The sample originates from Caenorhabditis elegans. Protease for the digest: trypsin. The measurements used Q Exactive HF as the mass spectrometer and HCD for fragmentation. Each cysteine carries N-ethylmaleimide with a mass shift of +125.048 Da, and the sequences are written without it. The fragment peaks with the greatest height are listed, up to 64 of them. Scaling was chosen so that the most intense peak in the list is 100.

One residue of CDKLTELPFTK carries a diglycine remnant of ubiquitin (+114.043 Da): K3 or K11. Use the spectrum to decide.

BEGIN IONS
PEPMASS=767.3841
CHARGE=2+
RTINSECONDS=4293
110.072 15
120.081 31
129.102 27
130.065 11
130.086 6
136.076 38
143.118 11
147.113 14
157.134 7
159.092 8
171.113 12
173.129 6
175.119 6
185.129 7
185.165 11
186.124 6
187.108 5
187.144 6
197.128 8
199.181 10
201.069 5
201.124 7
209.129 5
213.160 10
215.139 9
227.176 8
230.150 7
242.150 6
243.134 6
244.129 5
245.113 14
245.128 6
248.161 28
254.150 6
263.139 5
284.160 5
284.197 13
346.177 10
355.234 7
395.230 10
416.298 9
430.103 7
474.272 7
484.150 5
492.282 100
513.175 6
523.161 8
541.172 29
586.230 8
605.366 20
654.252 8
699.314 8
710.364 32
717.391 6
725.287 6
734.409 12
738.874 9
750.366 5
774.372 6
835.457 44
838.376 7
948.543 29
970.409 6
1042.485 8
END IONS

What is seen for y4 at 492.282, y7 at 835.457 and y8 at 948.543 fits K3 and does not fit K11. The residue carrying it is K3: CDK(+114.04)LTELPFTK.

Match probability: 99%
Ions assigned:
120.081 F immonium
129.102 y1-H2O
130.086 y1-NH3
147.113 y1
187.144 internal LT-CO
197.128 internal LT-H2O
201.069 a1
215.139 internal LT
230.150 y2-H2O
243.134 internal EL
245.128 internal PF
248.161 y2
346.177 internal PFT
395.230 y3
474.272 y4-H2O
492.282 y4
586.230 b3
605.366 y5
699.314 b4
734.409 y6
835.457 y7
948.543 y8
1042.485 b7